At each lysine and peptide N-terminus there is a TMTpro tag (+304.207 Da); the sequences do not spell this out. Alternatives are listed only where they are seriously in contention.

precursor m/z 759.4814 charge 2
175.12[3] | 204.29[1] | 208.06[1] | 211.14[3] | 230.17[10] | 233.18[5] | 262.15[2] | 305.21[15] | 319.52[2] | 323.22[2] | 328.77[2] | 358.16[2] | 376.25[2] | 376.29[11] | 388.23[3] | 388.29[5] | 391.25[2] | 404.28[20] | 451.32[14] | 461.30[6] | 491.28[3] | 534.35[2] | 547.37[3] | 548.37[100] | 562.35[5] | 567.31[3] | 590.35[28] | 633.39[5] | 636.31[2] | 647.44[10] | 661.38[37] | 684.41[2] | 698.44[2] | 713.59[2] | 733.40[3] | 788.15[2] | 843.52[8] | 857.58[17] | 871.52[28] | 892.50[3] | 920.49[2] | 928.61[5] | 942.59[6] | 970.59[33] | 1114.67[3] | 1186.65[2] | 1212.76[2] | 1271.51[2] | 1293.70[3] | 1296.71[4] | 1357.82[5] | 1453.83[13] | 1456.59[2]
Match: VGEAPLVPK [0.99]
Elemental formula: C58[13C]14H122N12[15N]4O18 | Monoisotopic mass: 1516.9474 Da | Precursor mass error: +0.6 ppm | Intensity explained: 79% | Bond coverage: 7 of 8 | Precursor neutral mass: 1516.948 Da
Fragment assignments: 211.14 is int. PL | 305.21 is intact tag | 376.29 is a1 | 404.28 is b1 | 451.32 is y1 | 461.30 is b2 | 548.37 is y2 | 562.35 is a3 | 590.35 is b3 | 633.39 is a4 | 647.44 is y3 | 661.38 is b4 | 843.52 is a6 | 857.58 is y5 | 871.52 is b6 | 928.61 is y6 | 942.59 is a7 | 970.59 is b7 | 1114.67 is y8

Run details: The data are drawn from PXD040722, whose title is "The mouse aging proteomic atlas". The sample derives from Mus musculus. Recorded for this sample: strain: C57BL/6J; genotype: wild type; mixed in run: ages 6, 15, 24 and 30 months. Digestion: trypsin. Instrument: Orbitrap Fusion Lumos.